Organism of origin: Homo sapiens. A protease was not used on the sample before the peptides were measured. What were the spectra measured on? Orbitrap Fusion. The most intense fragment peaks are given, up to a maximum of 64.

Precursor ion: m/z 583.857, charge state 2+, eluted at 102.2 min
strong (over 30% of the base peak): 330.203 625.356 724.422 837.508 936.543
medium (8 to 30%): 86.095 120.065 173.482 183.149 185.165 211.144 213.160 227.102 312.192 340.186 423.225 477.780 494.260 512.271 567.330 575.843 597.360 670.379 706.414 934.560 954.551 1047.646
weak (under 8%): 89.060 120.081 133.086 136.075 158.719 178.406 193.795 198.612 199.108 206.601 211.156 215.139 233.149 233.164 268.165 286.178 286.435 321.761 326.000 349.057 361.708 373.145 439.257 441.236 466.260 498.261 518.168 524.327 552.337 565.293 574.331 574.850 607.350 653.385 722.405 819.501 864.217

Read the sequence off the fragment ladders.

Since the precursor at m/z 583.857 has charge 2+, its neutral mass is 1165.699 Da.

y series from the C-terminal end, starting value H2O + H+ (19.018):
y1 120.065: +101.047 = T
y2 233.149: +113.084 = L/I
y3 330.203: +97.054 = P
y? 954.551: +624.348 = a stretch that the mass alone does not identify
Delta mass, final y ion to intact peptide (MH+): 212.16 = possibly L/I + V

Here is the b series, read from the N-terminus and starting from a proton (1.007):
b2 213.160: +212.153 = possibly L/I + V
b4 439.257: +226.097 = possibly E + P
b5 552.337: +113.080 = L/I
b6 653.385: +101.048 = T
b7 724.422: +71.037 = A
b8 837.508: +113.086 = L/I
b9 934.560: +97.052 = P
b10 1047.646: +113.086 = L/I
Interval from the last b ion to the full peptide (MH+ less H2O): 101.05 = T

Partial sequence: (212.153 Da)(226.097 Da)LTALPLT. I and L are not distinguished.

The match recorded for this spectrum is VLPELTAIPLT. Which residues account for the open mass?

VL weighs 212.152, for the gap of 212.153.
PE weighs 226.095, for the gap of 226.097.
The peptide's calculated mass is 1165.696 Da.

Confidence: 99%
Peak labels:
imm(L/I)	86.095
y1	120.065
internal LP-CO	183.149
a2	185.165
internal PE-CO	199.108
internal LP	211.144
b2	213.160
y2-H2O	215.139
internal PE	227.102
y2	233.149
internal LTA-H2O	268.165
internal LTA	286.178
y3-H2O	312.192
y3	330.203
internal LPE	340.186
b4	439.257
internal PELT	441.236
internal PELTA	512.271
b5	552.337
prec-H2O^2	574.850
y6-H2O	597.360
internal PELTAI	625.356
b6	653.385
b7-H2O	706.414
b7	724.422
b8-H2O	819.501
b8	837.508
b9	934.560
y9-H2O	936.543
y9	954.551
b10	1047.646